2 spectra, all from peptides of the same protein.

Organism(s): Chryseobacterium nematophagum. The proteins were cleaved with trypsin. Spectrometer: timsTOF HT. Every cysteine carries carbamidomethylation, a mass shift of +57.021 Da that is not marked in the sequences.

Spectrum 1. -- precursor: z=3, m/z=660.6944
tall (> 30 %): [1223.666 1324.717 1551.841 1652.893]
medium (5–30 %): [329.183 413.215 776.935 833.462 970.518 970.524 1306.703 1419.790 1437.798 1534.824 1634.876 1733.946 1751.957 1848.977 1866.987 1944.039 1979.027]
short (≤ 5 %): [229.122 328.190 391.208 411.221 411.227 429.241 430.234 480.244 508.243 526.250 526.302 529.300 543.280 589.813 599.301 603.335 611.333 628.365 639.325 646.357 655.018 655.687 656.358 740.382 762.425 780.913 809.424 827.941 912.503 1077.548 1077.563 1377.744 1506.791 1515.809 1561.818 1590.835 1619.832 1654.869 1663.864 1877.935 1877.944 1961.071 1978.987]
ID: LDVTNLTPGVHAVHIHEK
How sure: 99%
Matched peaks:
229.12 b2
328.19 b3
329.18 internal TNL
391.21 internal PGVH
411.22 b4-H2O
413.22 y3
429.24 b4
430.23 internal TNLT
526.25 b5-NH3
526.30 y4
543.28 b5
603.34 y11-H2O++
628.37 a6
655.02 parent-NH3+++
656.36 b6
740.38 b7-NH3
762.43 y6
833.46 y7
970.52 y8
1223.67 y11
1306.70 y12-H2O
1324.72 y12
1419.79 y13-H2O
1437.80 y13
1534.82 y14-NH3
1551.84 y14
1634.88 y15-H2O
1652.89 y15
1733.95 y16-H2O
1751.96 y16
1848.98 y17-H2O
1866.99 y17

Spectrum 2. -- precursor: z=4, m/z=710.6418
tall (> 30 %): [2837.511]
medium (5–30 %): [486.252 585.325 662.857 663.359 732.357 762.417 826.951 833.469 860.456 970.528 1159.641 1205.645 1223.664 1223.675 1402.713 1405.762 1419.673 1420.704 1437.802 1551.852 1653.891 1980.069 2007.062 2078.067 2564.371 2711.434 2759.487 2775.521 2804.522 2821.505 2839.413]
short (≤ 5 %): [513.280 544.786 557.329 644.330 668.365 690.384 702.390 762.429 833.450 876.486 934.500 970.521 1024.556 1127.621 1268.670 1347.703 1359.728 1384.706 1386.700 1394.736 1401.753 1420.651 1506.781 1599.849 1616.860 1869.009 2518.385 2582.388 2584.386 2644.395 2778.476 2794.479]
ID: KEEVVM(ox)KLDVTNLTPGVHAVHIHEK
How sure: 99%
Matched peaks:
486.25 b4
544.79 b9++
557.33 a5
585.33 b5
662.86 y12++
663.36 y5
668.37 b6-CH4SO
732.36 b6
762.43 y6
826.95 y15++
833.47 y7
860.46 b7
876.49 y16++
970.52 y8
1205.65 y11-H2O
1223.66 y11
1347.70 y24-NH3++
1384.71 b12-H2O
1402.71 b12
1437.80 y13
1551.85 y14
1599.85 b14-NH3
1616.86 b14
1980.07 y18
2007.06 b18
2518.39 y23-CH4SO
2564.37 b23
2582.39 y23
2711.43 y24

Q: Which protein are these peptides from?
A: Superoxide dismutase family protein (D1631_03185, A0A3M7TDQ3).

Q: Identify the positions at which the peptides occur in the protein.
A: KEEVVMKLDVTNLTPGVHAVHIHEK (45-69), LDVTNLTPGVHAVHIHEK (52-69).

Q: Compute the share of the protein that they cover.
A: The protein has 167 residues and they cover 25 of them (15%).